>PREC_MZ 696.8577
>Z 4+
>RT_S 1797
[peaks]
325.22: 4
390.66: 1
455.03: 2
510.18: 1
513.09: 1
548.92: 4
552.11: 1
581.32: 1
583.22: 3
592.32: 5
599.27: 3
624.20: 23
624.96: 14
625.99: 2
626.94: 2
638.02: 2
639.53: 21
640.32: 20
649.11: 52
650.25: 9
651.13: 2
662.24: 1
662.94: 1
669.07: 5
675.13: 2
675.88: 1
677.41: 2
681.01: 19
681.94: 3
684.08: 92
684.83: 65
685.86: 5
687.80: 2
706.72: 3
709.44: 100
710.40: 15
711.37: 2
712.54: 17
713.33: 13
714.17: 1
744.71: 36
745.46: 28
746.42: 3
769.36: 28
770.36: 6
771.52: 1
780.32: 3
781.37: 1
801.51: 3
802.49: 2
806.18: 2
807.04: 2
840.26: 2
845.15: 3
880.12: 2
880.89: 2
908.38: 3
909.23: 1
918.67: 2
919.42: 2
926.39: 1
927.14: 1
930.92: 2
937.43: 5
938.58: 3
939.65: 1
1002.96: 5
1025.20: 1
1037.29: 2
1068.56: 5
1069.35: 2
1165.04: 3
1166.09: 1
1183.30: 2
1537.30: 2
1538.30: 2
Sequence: LAGPQAAEGMVASLAGLPLEQMPGGAGYK (highly likely)
Mods: none
Theoretical neutral mass: 2783.3986 Da
Precursor mass error: +1.1 ppm
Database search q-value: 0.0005
Order taken from the database: L1-A12, P18-Q21, P23-K29
Peak assignments:
y14++	709.44
b15++	684.08
b14++ or y7	649.11
y15++	744.71
b17++	769.36
y12++	624.20
y13++	681.01
b21++	1002.96
y7++	325.22
y16++	801.51
y17++	845.15
y8	780.32
b25-H2O++	1165.04
y8 isotope	781.37

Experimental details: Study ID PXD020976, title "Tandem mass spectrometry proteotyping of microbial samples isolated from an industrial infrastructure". Microbial isolates from water of two industrial radionuclide storage pools were cultured and identified by tandem mass spectrometry proteotyping (phylopeptidomics). Each isolate proteome was analysed to determine its taxonomy, with no experimental comparison between conditions. Proteins were digested with trypsin. Spectra were acquired on LTQ Orbitrap. MS2 resolution: low (0.5 m/z tolerance).